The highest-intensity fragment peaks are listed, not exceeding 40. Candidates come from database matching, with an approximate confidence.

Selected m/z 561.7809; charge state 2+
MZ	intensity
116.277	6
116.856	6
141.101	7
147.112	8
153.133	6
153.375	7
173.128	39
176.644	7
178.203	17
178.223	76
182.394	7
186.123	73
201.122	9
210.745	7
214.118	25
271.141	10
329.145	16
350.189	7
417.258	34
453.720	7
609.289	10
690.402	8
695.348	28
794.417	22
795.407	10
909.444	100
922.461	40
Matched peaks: 417.258 y2, 695.348 y4, 794.417 y5, 909.444 y6, 214.118 b2, 329.145 b3, 186.123 a2
Matches:
1. NVDVYDK[+114.0429]R (prob. 99%)
Modified residues: a diglycine remnant of ubiquitin on K7
Formula: C47H75N15O17
Theoretical neutral mass: 1121.5465 Da
Error: +0.6 ppm
Backbone bonds with an ion: 4 of 7
Species: Homo sapiens
Precursor neutral mass: 1121.547 Da

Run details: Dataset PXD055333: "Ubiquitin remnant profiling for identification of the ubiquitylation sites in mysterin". The specimen is from Homo sapiens. The sample: strain: HEK293T; material: cells; genotype: mysterin wild type overexpression; extract: K-ε-GG ubiquitin remnant peptide enrichment. The protease used was trypsin. Run on Orbitrap Fusion Lumos, fragmented with HCD.